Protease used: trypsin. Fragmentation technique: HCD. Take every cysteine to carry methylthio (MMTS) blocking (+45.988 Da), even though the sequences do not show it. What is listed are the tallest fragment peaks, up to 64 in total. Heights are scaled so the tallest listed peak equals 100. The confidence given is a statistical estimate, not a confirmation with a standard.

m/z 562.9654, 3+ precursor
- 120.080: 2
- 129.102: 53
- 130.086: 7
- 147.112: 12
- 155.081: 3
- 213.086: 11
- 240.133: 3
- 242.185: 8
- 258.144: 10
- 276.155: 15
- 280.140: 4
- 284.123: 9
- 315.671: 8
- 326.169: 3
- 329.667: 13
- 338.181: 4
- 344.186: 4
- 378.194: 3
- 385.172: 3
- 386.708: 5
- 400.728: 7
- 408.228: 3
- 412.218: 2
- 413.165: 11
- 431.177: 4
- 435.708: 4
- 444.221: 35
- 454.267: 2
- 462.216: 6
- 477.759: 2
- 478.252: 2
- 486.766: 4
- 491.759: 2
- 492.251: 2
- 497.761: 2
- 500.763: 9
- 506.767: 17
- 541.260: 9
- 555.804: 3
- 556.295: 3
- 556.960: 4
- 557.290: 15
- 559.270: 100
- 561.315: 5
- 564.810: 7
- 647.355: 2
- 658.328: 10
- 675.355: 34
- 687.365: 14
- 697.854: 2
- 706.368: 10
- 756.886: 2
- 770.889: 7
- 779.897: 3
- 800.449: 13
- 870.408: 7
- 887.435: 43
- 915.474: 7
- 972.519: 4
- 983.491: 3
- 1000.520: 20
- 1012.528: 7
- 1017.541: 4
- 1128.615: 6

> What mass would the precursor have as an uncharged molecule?
1685.874 Da, the result of (m/z minus 1.00728) times 3.

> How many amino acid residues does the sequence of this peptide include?
It has 14 residues.

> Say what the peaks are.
{"y1": 147.112, "y2": 276.155, "y4": 462.216, "y5": 559.270, "y5++": 280.140, "y6": 687.365, "y6++": 344.186, "y7": 800.449, "y7++": 400.728, "y8": 915.474, "y9": 1012.528, "y9++": 506.767, "y13++": 779.897, "b4": 561.315, "b5": 675.355, "b5++": 338.181, "b6++": 386.708, "b7": 887.435, "b7++": 444.221, "b8": 1000.520, "b8++": 500.763, "b9": 1128.615, "b9++": 564.810, "b12++": 706.368, "b13++": 770.889, "y1-H2O": 129.102, "y1-NH3": 130.086, "y2-H2O": 258.144, "y5-H2O": 541.260, "y9-H2O++": 497.761, "b5-NH3": 658.328, "b5-NH3++": 329.667, "b6-NH3++": 378.194, "b7-NH3": 870.408, "b7-NH3++": 435.708, "b8-NH3": 983.491, "b8-H2O++": 491.759, "b8-NH3++": 492.251, "b9-H2O++": 555.804, "b9-NH3++": 556.295, "b12-NH3++": 697.854, "a8": 972.519, "precursor-H2O+++": 556.960, "precursor-NH3+++": 557.290, "int. PG": 155.081, "int. PD": 213.086, "int. LK": 242.185, "int. PGE": 284.123, "int. PDL": 326.169, "int. KPGE": 412.218, "int. PGEE": 413.165, "int. PDLK": 454.267, "imm F": 120.080}

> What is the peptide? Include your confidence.
* KREFNPDLKPGEEK (99%)

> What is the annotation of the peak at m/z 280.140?
Identity of m/z 280.140: y5++ - the last 5 residues (PGEEK), charge 2+.

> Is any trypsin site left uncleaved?
Cleavage was missed after K1 and R2, for a total of 2.

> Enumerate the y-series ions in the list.
y1, y2, y4, y5, y6, y7, y8, y9 and y13.

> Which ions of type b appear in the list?
b4, b5, b6, b7, b8, b9, b12 and b13.